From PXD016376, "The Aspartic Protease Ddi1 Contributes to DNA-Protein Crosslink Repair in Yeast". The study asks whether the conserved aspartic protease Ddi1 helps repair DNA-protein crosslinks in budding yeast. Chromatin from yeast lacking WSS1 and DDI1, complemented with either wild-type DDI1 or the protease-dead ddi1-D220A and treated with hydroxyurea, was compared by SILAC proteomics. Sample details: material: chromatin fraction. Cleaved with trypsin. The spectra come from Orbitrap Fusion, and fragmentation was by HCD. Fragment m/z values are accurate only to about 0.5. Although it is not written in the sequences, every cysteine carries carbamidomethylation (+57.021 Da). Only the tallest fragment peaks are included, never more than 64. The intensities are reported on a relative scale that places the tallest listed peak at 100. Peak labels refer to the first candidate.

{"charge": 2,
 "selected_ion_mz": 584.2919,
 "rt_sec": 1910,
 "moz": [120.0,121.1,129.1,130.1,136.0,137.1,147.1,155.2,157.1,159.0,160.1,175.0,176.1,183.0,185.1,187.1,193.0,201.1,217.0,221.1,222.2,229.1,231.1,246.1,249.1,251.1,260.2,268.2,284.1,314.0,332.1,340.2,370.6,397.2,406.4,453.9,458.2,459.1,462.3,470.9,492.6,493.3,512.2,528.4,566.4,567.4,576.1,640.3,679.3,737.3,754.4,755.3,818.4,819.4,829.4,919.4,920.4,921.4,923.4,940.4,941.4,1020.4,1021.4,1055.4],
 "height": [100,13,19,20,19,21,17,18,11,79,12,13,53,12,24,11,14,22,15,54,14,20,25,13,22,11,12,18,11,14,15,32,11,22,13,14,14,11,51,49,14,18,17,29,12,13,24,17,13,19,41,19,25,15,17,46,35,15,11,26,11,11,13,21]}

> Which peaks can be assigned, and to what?
  221.1 a2
  919.4 y8
  754.4 b7-17
  920.4 y8 M+1
  231.1 b2-18
  818.4 y7
  249.1 b2
  397.2 y3
  137.1 y1-18
  136.0 imm Y
  755.3 b7-17 M+1
  268.2 y2
  155.2 y1
  819.4 y7 M+1
  332.1 b3-18
  1020.4 y9

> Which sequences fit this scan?
FTTGNSYEIK(+8)
How sure: 0.99
Next best: none

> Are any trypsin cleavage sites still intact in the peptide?
No.